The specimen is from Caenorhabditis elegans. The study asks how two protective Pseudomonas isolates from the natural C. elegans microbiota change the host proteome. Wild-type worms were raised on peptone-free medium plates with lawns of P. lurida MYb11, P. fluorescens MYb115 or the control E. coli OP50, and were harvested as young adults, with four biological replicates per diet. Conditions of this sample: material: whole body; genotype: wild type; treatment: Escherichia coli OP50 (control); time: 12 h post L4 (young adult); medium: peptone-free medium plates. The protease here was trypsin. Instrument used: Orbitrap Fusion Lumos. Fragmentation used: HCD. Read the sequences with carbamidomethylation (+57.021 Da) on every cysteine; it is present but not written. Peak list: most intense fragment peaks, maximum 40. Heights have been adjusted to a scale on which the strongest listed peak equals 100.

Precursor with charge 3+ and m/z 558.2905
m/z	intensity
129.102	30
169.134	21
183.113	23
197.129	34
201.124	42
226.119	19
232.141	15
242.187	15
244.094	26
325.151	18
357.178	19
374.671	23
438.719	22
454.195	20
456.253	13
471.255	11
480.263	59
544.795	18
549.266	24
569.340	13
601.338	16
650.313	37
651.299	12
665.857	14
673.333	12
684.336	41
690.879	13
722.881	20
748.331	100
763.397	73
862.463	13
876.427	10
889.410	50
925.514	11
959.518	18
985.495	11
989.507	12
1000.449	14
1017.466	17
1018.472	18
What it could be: {"EVNELVLKPAEEM[Oxidation]R": "99%"}
Molecular formula: C71H121N19O25S
Theoretical neutral mass: 1671.8502 Da
Explained intensity: 42%
Bonds covered: 7 of 13
Taxon: Caenorhabditis elegans
Precursor neutral mass: 1671.850 Da
Ion assignments: y6 (748.331), a2 (201.124), y6-CH4SO (684.336), y6^2 (374.671), y7^2 (438.719), b4-H2O (454.195), y12^2 (722.881), int(NEL) (357.178), y9^2 (544.795), b3-H2O (325.151), y10^2 (601.338), y11^2 (665.857), y10-CH4SO^2 (569.340), y12-CH4SO^2 (690.879), y8 (989.507), y8-CH4SO (925.514), y7 (876.427)